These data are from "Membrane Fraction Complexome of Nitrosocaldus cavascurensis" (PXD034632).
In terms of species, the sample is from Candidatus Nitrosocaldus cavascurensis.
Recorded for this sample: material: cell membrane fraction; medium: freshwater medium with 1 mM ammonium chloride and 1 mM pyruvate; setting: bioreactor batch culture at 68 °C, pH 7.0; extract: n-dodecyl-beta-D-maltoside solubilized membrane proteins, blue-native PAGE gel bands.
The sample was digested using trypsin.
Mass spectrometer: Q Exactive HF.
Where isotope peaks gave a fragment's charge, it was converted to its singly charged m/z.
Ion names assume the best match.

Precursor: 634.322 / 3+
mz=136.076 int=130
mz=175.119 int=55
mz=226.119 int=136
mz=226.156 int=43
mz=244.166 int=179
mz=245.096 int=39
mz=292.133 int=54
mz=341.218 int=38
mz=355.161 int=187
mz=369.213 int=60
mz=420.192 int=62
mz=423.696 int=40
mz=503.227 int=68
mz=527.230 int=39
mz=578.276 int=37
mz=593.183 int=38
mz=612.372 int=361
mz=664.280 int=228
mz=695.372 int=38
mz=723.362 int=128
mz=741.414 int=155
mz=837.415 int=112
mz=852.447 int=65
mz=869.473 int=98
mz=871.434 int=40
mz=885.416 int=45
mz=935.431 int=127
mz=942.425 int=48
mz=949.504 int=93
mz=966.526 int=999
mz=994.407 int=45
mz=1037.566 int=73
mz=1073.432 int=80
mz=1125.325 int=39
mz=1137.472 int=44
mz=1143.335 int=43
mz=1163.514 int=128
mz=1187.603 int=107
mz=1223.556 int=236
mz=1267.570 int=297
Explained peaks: 226.119 QP internal, 226.156 y2-H2O, 244.166 y2, 245.096 PM[+15.9949] internal, 292.133 b2, 355.161 PQE internal, 369.213 ISAP internal, 420.192 b3, 423.696 b7-H2O^2, 612.372 y6, 664.280 b5, 741.414 y7, 852.447 y8-NH3, 869.473 y8, 871.434 b8-CH4SO, 935.431 b8, 949.504 y9-NH3, 966.526 y9, 1037.566 y10
Top candidate: M[+31.9898]KQPM[+15.9949]ISAPQEPTGLPK, 80%; or M[+31.9898]KQP[+15.9949]MISAPQEPTGLPK, 5%; or something else, 15%
The peaks do not settle the modification site.
Source protein: Peptidase (NCAV_1581, A0A2K5ASW6) | Location: 119-135 | Species: Candidatus Nitrosocaldus | Neutral mass: 1899.944 Da